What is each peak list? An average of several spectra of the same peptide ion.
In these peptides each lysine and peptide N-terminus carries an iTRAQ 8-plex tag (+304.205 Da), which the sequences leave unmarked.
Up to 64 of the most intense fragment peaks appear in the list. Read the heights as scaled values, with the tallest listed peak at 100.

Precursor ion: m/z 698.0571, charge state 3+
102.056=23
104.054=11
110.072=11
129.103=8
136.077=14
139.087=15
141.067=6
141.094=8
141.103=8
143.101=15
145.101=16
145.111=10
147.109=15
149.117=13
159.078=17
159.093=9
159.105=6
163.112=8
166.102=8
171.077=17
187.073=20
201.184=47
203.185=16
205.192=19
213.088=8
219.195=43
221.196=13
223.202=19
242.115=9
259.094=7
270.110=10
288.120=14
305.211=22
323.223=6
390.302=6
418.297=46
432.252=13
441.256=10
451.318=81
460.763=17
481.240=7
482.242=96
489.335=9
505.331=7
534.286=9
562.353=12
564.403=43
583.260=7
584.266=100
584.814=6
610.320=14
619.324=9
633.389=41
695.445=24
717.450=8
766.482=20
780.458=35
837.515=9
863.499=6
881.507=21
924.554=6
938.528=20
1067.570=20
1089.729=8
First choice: LSGAFTGETSAAMLK
Certainty: 0.99
PTMs: only the fixed ones
Calculated mass: 2091.1496 Da
Matched intensity: 40%
From protein: Triosephosphate isomerase (tpiA, P0A858)
Position in protein: 70-84
Organism: Escherichia coli
Residues the ladder does not order: none
Fragment annotation:
mz,ion
102.056,imm. E
104.054,imm. M
270.110,int TGE-18
288.120,int TGE
305.211,intact tag
390.302,a1
418.297,b1
451.318,y1
505.331,b2
562.353,b3
564.403,y2
633.389,b4
695.445,y3
766.482,y4
780.458,b5
837.515,y5
863.499,b6-18
881.507,b6
924.554,y6
938.528,b7
1067.570,b8

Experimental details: Taxonomy: Escherichia coli. Fragment ions were generated by HCD.